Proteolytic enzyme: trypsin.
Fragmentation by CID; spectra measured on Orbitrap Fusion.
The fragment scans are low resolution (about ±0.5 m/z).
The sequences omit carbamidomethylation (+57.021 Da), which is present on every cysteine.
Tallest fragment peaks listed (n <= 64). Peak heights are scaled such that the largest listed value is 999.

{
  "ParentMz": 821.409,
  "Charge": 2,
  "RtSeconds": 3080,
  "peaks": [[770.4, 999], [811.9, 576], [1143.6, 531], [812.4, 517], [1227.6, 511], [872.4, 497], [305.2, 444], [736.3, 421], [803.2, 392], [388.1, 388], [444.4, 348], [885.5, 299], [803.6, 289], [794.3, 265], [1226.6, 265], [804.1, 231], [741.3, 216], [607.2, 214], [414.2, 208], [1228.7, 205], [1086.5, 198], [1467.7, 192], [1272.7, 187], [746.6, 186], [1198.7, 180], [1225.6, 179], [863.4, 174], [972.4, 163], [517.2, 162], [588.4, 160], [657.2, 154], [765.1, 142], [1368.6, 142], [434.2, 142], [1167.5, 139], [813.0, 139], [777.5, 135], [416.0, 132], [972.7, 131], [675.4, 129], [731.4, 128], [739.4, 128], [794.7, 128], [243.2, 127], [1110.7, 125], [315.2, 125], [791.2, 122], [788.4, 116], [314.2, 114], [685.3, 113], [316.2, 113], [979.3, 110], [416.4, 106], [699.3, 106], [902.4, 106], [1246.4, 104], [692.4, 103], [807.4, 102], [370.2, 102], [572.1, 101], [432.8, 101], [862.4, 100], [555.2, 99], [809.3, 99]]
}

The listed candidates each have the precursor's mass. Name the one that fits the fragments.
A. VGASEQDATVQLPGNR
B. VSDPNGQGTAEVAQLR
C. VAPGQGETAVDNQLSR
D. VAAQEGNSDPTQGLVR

VAAQEGNSDPTQGLVR, candidate D.

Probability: 99%
Matched peaks:
370.2 b4
444.4 y4
736.3 y14(2+)
739.4 b8-H2O
770.4 y7
811.9 precursor-H2O(2+)
872.4 b9
885.5 y8
1086.5 y10
1143.6 y11
1198.7 b12
1227.6 a13
1272.7 y12
1368.6 b14
1467.7 b15